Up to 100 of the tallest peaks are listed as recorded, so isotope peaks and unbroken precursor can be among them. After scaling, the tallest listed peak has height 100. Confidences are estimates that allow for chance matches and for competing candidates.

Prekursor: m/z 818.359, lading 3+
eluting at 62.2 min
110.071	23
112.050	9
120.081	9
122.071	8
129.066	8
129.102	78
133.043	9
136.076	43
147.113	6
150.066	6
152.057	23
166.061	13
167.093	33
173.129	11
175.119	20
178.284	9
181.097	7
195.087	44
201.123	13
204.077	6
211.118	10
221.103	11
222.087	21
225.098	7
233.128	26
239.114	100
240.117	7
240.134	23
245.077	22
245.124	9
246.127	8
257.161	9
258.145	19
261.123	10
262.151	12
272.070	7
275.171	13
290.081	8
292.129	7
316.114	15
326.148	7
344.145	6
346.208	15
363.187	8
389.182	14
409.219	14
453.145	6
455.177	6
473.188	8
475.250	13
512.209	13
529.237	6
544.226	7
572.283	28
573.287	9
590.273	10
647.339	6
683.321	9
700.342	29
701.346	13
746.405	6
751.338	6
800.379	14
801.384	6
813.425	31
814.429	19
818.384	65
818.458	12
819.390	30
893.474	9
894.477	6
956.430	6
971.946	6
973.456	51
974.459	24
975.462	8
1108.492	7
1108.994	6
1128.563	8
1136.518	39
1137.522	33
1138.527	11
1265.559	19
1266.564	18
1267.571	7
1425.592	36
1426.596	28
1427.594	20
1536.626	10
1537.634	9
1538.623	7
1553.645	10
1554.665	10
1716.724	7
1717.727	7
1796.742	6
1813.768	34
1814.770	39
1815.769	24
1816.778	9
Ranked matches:
#1 THSGEKPYQC[+57.0215]EYC[+57.0215]LQYFSR 99%
Formula: C107H153N29O34S2
Calculated monoisotopic mass: 2452.0576 Da
Share of listed intensity explained: 61%
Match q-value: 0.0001
Fragment ions: 110.071 -> Imm-H | 120.081 -> Imm-F | 133.043 -> Imm-C(cam) | 136.076 -> Imm-Y | 175.119 -> y(1) | 211.118 -> a(2) | 221.103 -> b(2)-H2O | 225.098 -> int(HS) | 233.128 -> int(PY-CO) | 239.114 -> b(2) | 240.117 -> b(2) isotope | 240.134 -> int(EK-H2O) | 245.124 -> y(2)-NH3 | 258.145 -> int(EK) | 261.123 -> int(PY) | 262.151 -> y(2) | 272.070 -> int(C[+57.0215]E-H2O) | 290.081 -> int(C[+57.0215]E) | 292.129 -> int(YQ) | 326.148 -> b(3) | 389.182 -> int(PYQ) | 409.219 -> y(3) | 453.145 -> int(C[+57.0215]EY) | 512.209 -> b(5) | 572.283 -> y(4) | 573.287 -> y(4) isotope | 683.321 -> y(5)-NH3 | 700.342 -> y(5) | 701.346 -> y(5) isotope | 813.425 -> y(6) | 814.429 -> y(6) isotope | 956.430 -> y(7)-NH3 | 973.456 -> y(7) | 974.459 -> y(7) isotope | 975.462 -> y(7) 2nd isotope | 1136.518 -> y(8) | 1137.522 -> y(8) isotope | 1138.527 -> y(8) 2nd isotope | 1265.559 -> y(9) | 1266.564 -> y(9) isotope | 1267.571 -> y(9) 2nd isotope | 1425.592 -> y(10) | 1426.596 -> y(10) isotope | 1427.594 -> y(10) 2nd isotope | 1536.626 -> y(11)-NH3 | 1537.634 -> y(11)-NH3 isotope | 1553.645 -> y(11) | 1716.724 -> y(12) | 1717.727 -> y(12) isotope | 1796.742 -> y(13)-NH3 | 1813.768 -> y(13) | 1814.770 -> y(13) isotope | 1815.769 -> y(13) 2nd isotope | 1816.778 -> y(13) 3rd isotope

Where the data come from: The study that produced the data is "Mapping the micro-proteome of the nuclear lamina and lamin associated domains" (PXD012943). Taxonomy: Mus musculus. Protease for the digest: trypsin. Instrument = LTQ Orbitrap; fragmentation = HCD.